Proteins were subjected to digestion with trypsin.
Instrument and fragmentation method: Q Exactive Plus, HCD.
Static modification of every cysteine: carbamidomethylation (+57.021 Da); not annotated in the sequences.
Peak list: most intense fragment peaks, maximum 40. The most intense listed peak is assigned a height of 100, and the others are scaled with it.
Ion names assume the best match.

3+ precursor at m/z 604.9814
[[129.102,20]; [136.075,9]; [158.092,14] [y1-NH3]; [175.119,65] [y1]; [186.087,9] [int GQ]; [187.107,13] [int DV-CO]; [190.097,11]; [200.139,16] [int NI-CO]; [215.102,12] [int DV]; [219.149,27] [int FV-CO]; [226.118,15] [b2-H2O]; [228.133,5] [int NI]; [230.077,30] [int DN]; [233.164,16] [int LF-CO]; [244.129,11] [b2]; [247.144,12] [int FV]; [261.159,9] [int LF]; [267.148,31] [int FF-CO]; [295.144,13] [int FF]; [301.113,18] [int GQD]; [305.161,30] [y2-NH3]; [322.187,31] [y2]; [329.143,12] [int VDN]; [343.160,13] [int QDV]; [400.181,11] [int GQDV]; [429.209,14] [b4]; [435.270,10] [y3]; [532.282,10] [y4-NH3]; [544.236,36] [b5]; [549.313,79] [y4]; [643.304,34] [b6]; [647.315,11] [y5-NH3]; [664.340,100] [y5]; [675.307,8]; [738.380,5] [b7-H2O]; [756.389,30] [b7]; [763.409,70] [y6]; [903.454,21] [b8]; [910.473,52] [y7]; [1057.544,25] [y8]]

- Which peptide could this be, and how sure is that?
  1. DKGQDVLFFVDNIFR (near certain, 98%)

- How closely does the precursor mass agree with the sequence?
  Computed m/z 604.9808, giving +1.0 ppm error.

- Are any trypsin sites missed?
  Number missed: 1, directly after K2.